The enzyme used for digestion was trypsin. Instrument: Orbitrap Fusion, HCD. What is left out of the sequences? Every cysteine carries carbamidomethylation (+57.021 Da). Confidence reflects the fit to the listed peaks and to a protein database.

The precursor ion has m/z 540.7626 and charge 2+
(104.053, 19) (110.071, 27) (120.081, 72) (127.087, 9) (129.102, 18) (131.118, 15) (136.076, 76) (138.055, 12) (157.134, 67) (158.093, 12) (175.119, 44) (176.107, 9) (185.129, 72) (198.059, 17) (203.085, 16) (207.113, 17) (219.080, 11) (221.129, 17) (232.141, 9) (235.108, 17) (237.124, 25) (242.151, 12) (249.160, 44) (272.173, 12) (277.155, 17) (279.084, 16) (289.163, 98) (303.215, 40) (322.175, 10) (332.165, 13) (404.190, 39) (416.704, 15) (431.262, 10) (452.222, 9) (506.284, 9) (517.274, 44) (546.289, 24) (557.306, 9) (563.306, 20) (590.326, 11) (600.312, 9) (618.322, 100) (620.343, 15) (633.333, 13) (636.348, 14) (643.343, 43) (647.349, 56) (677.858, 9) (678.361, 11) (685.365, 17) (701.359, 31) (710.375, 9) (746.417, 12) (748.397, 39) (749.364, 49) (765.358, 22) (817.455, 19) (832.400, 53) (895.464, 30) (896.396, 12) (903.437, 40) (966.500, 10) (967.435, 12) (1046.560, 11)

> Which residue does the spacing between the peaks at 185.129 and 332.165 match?
Gap: 147.036 | Match: methionine (M) with oxidation | Residue mass: 147.035

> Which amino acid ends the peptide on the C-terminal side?
R (arginine).

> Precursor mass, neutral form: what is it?
1079.511 Da [(m/z − 1.00728) × 2].

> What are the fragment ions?
175.119 (y1), 232.141 (y2), 289.163 (y3), 404.190 (y4), 517.274 (y5), 618.322 (y6), 749.364 (y7), 896.396 (y8), 967.435 (y9), 185.129 (b2), 332.165 (b3), 158.093 (y1-NH3), 600.312 (y6-H2O), 832.400 (y8-CH4SO), 903.437 (y9-CH4SO), 157.134 (a2), 104.053 (imm. M)

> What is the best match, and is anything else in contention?
#1 IAM(ox)MTLDGGR: 95%
#2 IAMM(ox)TLDGGR: 5%
Probably co-isolated: LQAYVTQAINTDKR/3 at m/z 540.96, with 242.151 (b2), 303.215 (y2), 633.333 (y5), 746.417 (y6), 817.455 (y7), 1046.560 (y9)